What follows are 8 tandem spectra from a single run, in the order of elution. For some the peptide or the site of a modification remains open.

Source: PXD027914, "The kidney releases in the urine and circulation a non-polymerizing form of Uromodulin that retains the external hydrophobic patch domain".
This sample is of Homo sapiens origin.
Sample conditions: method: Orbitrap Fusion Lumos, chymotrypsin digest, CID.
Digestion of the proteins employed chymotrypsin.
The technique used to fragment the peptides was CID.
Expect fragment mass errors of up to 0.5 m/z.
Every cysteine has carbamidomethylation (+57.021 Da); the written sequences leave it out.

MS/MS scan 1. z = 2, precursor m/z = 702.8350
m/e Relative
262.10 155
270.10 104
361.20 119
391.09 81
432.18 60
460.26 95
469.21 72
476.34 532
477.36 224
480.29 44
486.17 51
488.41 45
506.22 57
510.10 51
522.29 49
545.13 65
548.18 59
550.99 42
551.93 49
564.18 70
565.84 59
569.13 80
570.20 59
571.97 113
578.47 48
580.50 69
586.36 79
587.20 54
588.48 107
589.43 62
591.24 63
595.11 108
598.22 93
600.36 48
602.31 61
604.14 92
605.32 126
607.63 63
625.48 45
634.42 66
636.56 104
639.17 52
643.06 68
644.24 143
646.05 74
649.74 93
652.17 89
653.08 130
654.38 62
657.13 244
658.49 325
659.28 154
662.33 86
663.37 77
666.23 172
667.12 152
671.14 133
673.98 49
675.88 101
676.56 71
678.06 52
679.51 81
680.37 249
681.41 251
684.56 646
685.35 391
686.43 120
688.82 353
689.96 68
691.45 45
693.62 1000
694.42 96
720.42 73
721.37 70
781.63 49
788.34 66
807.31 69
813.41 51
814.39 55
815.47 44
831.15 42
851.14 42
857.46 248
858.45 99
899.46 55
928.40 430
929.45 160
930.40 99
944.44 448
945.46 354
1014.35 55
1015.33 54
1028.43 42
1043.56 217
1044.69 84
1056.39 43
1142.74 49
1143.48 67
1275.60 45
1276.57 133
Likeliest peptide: TCVVSHEDSRTL picked at isotope +1 - very strong, 99%
Theoretical neutral mass: 1402.6511 Da
Labelled peaks: 262.10 = b2 | 361.20 = b3 | 432.18 = a4 | 460.26 = b4 | 476.34 = y4 | 477.36 = y4 M+1 | 522.29 = y9 2+ | 571.97 = y10 2+ | 591.24 = y5 | 693.62 = precursor-H2O 2+ | 720.42 = y6 | 813.41 = b7 | 857.46 = y7 | 858.45 = y7 M+1 | 928.40 = b8 | 929.45 = b8 M+1 | 944.44 = y8 | 1043.56 = y9 | 1044.69 = y9 M+1 | 1142.74 = y10

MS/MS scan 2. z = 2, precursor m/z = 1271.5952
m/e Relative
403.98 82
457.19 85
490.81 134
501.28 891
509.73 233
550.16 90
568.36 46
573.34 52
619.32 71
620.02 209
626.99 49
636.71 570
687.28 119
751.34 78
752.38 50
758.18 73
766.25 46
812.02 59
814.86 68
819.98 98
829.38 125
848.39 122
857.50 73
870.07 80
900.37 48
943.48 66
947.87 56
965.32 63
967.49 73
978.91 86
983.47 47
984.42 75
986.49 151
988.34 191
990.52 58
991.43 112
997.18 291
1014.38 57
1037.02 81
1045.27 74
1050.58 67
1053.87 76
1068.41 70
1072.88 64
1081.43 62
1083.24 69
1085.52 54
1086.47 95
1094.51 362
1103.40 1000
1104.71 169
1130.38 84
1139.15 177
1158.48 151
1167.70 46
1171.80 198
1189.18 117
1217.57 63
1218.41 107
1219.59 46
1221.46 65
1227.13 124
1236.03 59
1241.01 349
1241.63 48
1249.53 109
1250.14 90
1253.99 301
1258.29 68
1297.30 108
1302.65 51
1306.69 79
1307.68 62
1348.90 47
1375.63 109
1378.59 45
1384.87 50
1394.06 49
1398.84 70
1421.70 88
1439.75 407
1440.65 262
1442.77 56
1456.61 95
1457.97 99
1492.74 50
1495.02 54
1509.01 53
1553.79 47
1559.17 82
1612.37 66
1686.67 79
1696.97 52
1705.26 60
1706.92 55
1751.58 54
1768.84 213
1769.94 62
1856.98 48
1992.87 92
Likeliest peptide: TREENGAVKTHTN(deam)ISESHPN(deam)ATF - very strong, 98%
Theoretical neutral mass: 2541.1732 Da
Labelled peaks: 550.16 = y5 | 687.28 = y6 or b6 | 758.18 = b7 | 829.38 = a8 | 857.50 = b8 | 967.49 = b9-H2O | 990.52 = y9 | 997.18 = b18 2+ | 1085.52 = y10-H2O | 1086.47 = b10 or y10-NH3 | 1103.40 = y10 | 1189.18 = b22 2+ | 1218.41 = y11 | 1219.59 = y11 M+1 | 1306.69 = b12-H2O | 1421.70 = b13-H2O | 1439.75 = b13 | 1440.65 = b13 M+1 | 1456.61 = y13 | 1768.84 = b16 | 1769.94 = b16 M+1 | 1992.87 = b18

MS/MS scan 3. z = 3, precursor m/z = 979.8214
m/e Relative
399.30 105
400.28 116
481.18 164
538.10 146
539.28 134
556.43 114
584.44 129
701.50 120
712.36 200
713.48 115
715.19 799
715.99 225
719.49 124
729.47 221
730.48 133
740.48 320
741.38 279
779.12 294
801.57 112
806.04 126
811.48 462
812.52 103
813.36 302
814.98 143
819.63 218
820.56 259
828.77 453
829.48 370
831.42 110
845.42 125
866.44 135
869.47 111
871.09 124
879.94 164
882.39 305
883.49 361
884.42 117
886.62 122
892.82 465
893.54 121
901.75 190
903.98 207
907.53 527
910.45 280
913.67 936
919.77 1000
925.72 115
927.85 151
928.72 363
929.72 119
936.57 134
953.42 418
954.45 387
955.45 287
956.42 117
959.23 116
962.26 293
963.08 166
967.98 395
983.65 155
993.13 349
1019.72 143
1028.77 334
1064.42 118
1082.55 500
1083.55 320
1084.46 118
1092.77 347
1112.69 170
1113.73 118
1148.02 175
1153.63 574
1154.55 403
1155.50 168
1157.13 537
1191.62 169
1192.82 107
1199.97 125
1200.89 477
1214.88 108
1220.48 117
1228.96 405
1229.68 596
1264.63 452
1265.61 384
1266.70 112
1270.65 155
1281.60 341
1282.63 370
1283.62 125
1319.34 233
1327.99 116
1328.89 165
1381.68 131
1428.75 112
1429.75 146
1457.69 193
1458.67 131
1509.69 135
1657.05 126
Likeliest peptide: LREGKQ(deam)VGSGVTTDQVQAEAKESGPTTY - weak, 45%; alternatively LREGKQVGSGVTTDQVQ(deam)AEAKESGPTTY - very weak, 25%; alternatively LREGKQVGSGVTTDQ(deam)VQAEAKESGPTTY - very weak, 10%
Labelled peaks, taking the likeliest candidate: 399.30 = b3 | 481.18 = y4 | 538.10 = y5 | 584.44 = b5 | 715.19 = b14 2+ | 869.47 = b8 | 882.39 = y8 | 892.82 = b17 2+ | 913.67 = y17 2+ | 919.77 = b27 3+ or b18-H2O 2+ | 928.72 = b18 2+ | 953.42 = y9 | 993.13 = b19 2+ | 1019.72 = b20-H2O 2+ | 1028.77 = b20 2+ | 1082.55 = y10 | 1083.55 = y10 M+1 | 1092.77 = b21 2+ | 1112.69 = b11 | 1113.73 = b11 M+1 | 1153.63 = y11 | 1154.55 = y11 M+1 | 1157.13 = b22 2+ | 1200.89 = b23 2+ | 1228.96 = b24 2+ | 1281.60 = y12 | 1319.34 = b26-H2O 2+ | 1429.75 = b14 | 1657.05 = b16

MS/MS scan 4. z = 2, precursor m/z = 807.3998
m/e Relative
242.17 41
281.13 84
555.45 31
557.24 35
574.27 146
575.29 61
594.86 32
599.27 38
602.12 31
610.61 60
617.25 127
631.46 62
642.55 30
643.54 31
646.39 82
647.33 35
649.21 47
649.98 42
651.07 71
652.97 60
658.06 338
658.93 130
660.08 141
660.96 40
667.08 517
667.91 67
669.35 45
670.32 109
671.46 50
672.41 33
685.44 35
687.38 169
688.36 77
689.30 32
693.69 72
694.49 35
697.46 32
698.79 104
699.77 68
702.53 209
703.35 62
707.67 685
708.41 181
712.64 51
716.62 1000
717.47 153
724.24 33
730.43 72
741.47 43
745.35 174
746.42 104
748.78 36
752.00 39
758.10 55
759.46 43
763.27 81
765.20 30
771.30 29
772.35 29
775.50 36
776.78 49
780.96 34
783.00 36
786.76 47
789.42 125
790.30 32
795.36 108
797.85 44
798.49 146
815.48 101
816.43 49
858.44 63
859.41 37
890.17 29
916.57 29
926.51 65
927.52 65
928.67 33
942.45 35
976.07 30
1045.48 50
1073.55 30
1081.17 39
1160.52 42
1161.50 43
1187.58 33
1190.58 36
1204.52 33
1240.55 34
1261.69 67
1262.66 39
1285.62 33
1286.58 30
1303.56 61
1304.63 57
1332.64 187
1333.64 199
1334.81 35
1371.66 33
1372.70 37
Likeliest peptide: LQMNSLKTEDTAVY picked at isotope +1 - very strong, 99%
Theoretical neutral mass: 1611.7814 Da
Labelled peaks: 242.17 = b2 | 281.13 = y2 | 557.24 = b5-NH3 | 574.27 = b5 | 575.29 = b5 M+1 | 658.06 = b12-H2O 2+ | 667.08 = b12 2+ | 669.35 = b6-H2O | 670.32 = b6-NH3 | 671.46 = b6-NH3 M+1 | 687.38 = b6 | 688.36 = b6 M+1 | 697.46 = y6 | 716.62 = b13 2+ | 815.48 = b7 | 816.43 = b7 M+1 | 916.57 = b8 | 926.51 = y8 | 1045.48 = b9 | 1160.52 = b10 | 1240.55 = y11 | 1261.69 = b11 | 1262.66 = b11 M+1 | 1332.64 = b12 | 1371.66 = y12

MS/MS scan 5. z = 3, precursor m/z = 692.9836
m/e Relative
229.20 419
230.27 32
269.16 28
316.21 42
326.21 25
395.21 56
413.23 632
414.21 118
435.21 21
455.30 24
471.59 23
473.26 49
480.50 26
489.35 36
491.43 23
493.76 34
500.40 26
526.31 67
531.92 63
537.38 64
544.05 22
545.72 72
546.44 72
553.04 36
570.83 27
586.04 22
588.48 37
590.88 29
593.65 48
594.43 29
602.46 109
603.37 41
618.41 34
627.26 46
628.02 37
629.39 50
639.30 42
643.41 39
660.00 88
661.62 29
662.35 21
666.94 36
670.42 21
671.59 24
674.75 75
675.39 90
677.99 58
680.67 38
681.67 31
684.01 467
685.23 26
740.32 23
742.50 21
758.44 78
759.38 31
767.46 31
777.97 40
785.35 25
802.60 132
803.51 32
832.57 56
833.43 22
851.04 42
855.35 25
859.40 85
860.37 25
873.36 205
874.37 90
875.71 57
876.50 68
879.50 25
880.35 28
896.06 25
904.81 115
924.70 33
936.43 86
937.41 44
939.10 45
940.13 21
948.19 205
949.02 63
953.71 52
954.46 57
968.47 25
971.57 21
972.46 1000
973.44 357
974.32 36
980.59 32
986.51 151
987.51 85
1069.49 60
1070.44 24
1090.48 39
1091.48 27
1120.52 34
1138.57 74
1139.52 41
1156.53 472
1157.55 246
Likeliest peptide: VATRDNCCILDERFGSY picked at isotope +1 - very strong, 99%
Theoretical neutral mass: 2074.9201 Da
Labelled peaks: 269.16 = y2 | 326.21 = y3 | 473.26 = y4 | 602.46 = b10 2+ or y14 3+ | 660.00 = b11 2+ or y16 3+ | 802.60 = b13 2+ | 873.36 = y7 | 874.37 = y7 M+1 | 904.81 = b15 2+ | 948.19 = b16 2+ | 986.51 = y8 | 987.51 = y8 M+1 | 1090.48 = b9 | 1091.48 = b9 M+1

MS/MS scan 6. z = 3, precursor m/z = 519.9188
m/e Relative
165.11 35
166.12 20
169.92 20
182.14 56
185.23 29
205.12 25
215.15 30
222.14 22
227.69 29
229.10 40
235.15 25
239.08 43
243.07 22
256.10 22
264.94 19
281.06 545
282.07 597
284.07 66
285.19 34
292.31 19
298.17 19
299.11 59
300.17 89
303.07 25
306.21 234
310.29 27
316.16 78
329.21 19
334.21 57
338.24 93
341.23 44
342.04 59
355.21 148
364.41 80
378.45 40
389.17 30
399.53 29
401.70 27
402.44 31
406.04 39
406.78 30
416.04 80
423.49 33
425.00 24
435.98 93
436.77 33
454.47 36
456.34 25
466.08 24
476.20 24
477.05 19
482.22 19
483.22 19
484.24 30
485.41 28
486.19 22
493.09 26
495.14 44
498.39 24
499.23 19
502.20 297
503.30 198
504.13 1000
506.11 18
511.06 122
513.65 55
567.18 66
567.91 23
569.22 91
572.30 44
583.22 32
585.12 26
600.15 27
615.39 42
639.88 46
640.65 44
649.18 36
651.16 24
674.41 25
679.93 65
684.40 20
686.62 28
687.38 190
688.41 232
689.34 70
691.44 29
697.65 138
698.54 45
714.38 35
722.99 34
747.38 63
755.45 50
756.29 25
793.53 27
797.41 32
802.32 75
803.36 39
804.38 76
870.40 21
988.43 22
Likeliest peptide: LARIDWDDDKFY picked at isotope +1 - strong, 95%
Theoretical neutral mass: 1555.7307 Da
Labelled peaks: 182.14 = y1 | 185.23 = b2 | 341.23 = b3 | 435.98 = b7 2+ | 569.22 = b5 | 572.30 = y4 | 687.38 = y5 | 688.41 = b11 2+ | 755.45 = b6 | 756.29 = b6 M+1 | 802.32 = y6 | 803.36 = y6 M+1 | 870.40 = b7 | 988.43 = y7

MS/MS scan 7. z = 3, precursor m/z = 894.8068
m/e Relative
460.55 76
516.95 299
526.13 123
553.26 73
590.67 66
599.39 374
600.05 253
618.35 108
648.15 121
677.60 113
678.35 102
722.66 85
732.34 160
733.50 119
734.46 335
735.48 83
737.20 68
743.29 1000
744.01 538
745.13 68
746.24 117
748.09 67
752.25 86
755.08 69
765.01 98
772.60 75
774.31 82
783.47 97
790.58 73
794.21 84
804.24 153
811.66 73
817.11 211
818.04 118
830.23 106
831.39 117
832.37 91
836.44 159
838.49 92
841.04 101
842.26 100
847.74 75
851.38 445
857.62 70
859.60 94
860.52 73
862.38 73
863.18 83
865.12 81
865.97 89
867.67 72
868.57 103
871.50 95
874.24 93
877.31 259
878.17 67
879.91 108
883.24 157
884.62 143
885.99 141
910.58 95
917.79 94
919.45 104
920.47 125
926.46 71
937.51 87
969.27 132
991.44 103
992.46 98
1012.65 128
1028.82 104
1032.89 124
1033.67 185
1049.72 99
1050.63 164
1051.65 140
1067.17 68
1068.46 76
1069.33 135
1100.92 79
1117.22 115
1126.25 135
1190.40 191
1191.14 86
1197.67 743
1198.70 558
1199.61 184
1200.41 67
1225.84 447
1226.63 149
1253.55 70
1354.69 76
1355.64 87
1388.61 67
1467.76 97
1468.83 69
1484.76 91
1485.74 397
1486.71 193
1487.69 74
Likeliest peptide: GQPKAAPSVTLFPPSSEELQAN(deam)KATL - strong, 90%; alternatively GQPKAAPSVTLFPPSSEELQ(deam)ANKATL - very weak, 5%
Theoretical neutral mass: 2681.3912 Da
Labelled peaks, taking the likeliest candidate: 553.26 = b6 | 599.39 = b12 2+ | 618.35 = y6 | 648.15 = b13 2+ | 734.46 = y14-H2O 2+ | 737.20 = b8 | 743.29 = y14 2+ | 746.24 = y7 | 783.47 = b16 2+ | 817.11 = y15 2+ | 836.44 = b9 | 851.38 = b25 3+ | 859.60 = y8 | 919.45 = b10-H2O | 920.47 = b10-NH3 | 937.51 = b10 | 969.27 = b19 2+ | 1050.63 = b11 | 1068.46 = b21 2+ | 1126.25 = b22 2+ | 1190.40 = b23 2+ | 1197.67 = b12 | 1198.70 = b12 M+1 | 1225.84 = b24 2+ | 1388.61 = y13 | 1485.74 = y14 | 1486.71 = y14 M+1

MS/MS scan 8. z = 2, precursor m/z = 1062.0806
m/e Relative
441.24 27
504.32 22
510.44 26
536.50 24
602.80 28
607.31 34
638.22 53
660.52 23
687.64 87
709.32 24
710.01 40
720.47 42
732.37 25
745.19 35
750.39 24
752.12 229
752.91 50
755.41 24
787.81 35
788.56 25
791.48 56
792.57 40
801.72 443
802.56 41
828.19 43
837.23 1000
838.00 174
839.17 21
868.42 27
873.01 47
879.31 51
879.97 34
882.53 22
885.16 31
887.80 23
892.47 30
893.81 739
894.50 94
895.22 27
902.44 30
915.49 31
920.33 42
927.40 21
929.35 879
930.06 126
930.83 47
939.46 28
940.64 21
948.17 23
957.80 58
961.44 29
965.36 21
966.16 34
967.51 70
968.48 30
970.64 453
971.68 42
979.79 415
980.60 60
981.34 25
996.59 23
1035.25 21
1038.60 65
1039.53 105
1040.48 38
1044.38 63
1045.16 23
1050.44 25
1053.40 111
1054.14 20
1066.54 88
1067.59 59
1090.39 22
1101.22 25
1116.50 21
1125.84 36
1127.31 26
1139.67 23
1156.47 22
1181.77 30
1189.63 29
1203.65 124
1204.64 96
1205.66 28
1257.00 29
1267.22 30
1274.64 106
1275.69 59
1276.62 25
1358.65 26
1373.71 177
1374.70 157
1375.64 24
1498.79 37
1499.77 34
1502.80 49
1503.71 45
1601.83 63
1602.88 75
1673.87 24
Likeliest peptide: LAPLN(deam)DSRVVHAVEVALATF - strong, 85%
Theoretical neutral mass: 2122.1423 Da
Labelled peaks: 504.32 = y5-H2O | 607.31 = b6-H2O | 687.64 = b13 2+ | 732.37 = y7-H2O | 750.39 = y7 | 752.12 = b14 2+ | 801.72 = b15 2+ | 837.23 = b16 2+ | 868.42 = b8 | 893.81 = b17 2+ | 902.44 = y9-H2O | 929.35 = b18 2+ | 939.46 = a9 | 967.51 = b9 | 968.48 = b9 M+1 | 979.79 = b19 2+ | 1038.60 = a10 | 1039.53 = y10-H2O | 1040.48 = y10-H2O M+1 | 1066.54 = b10 | 1067.59 = b10 M+1 | 1203.65 = b11 | 1204.64 = b11 M+1 | 1274.64 = b12 | 1275.69 = b12 M+1 | 1373.71 = b13 | 1374.70 = b13 M+1 | 1498.79 = y14 | 1499.77 = y14 M+1 | 1502.80 = b14 | 1503.71 = b14 M+1 | 1601.83 = b15 | 1602.88 = b15 M+1